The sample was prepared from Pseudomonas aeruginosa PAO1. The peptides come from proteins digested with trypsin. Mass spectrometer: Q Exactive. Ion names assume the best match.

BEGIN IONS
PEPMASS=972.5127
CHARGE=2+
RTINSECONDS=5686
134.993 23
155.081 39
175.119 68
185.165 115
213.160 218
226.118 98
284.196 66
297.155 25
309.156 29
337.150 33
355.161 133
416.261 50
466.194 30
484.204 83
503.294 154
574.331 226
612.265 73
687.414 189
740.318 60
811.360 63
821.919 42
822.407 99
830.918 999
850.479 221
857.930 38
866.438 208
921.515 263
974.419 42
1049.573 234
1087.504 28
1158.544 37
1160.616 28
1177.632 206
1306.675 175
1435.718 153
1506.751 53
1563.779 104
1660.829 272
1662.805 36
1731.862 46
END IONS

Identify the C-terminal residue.
R (arginine).

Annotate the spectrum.
y1 +R (175.119), y4 +GAI (416.261), y5 +S (503.294), y6 +A (574.331), y7 +L (687.414), y8 +Y (850.479), y9 +A (921.515), y10 +Q (1049.573), y11 +Q (1177.632), y12 +E (1306.675), y13 +E (1435.718), y14 +A (1506.751), y15 +G (1563.779), y16 +P (1660.829), y16(2+) (830.918), y17 +A (1731.862), y17(2+) (866.438), b2 +VL (213.160), b3 +A (284.196), y11-NH3 (1160.616), y16-H2O(2+) (821.919), y16-NH3(2+) (822.407), y17-NH3(2+) (857.930), a2 (185.165), PG internal (155.081), APG internal (226.118), APGA internal (297.155), PGAE internal (355.161), PGAEE internal (484.204), PGAEEQ internal (612.265)

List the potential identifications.
VLAPGAEEQQAYLASGAIR (near certain, 99%)

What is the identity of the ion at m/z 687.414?
m/z 687.414 is due to y7, that is, the last 7 residues (LASGAIR), charge 1+.